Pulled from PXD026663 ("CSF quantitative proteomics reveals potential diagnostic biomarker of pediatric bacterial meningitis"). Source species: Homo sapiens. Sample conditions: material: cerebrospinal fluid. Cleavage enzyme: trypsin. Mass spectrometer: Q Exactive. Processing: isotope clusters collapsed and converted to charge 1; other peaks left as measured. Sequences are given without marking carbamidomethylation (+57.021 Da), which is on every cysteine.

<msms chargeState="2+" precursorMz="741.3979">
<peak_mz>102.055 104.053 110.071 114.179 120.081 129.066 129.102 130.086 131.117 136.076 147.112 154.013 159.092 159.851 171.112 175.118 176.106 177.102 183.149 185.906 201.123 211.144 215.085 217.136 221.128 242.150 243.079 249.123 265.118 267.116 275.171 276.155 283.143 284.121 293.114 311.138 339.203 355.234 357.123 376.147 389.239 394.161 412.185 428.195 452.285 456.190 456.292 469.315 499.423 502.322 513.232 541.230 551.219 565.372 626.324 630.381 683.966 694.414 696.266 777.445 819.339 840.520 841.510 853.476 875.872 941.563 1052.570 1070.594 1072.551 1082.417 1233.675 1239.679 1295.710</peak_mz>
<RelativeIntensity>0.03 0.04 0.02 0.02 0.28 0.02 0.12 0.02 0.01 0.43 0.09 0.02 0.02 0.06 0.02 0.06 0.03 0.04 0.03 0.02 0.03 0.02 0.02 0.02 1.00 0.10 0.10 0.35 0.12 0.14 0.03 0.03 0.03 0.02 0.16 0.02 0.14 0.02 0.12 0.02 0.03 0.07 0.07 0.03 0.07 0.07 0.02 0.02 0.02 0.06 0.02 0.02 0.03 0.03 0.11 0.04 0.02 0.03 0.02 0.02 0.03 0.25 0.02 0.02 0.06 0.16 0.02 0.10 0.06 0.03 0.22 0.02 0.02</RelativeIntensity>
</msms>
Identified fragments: 102.055 -> imm. E | 120.081 -> imm. F | 129.102 -> y1-H2O | 130.086 -> y1-NH3 | 136.076 -> imm. Y | 147.112 -> y1 | 183.149 -> int PL-CO | 211.144 -> int PL | 221.128 -> a2 | 242.150 -> int LQ | 249.123 -> b2 | 265.118 -> int YE-CO | 276.155 -> y2 | 283.143 -> int FY-CO | 293.114 -> int YE | 311.138 -> int FY | 339.203 -> int PLQ | 355.234 -> int LQL | 376.147 -> int YET-H2O | 389.239 -> y3 | 394.161 -> int YET | 412.185 -> b3 | 452.285 -> int PLQL | 502.322 -> y4 | 513.232 -> a4 | 541.230 -> b4 | 565.372 -> int PLQLL | 630.381 -> y5 | 694.414 -> int PLQLLE | 840.520 -> y7 | 941.563 -> y8 | 1233.675 -> y10
Call: TFYETPLQLLEK
Reliability: near certain
Modifications: none | Molecular formula: C70H108N14O21 | Calculated monoisotopic mass: 1480.7813 Da | Explained intensity: 72% | Bonds covered: 9 of 11 | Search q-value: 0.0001 | Taxon: Homo sapiens | Stretches of unproven order: T1-F2, P6-L7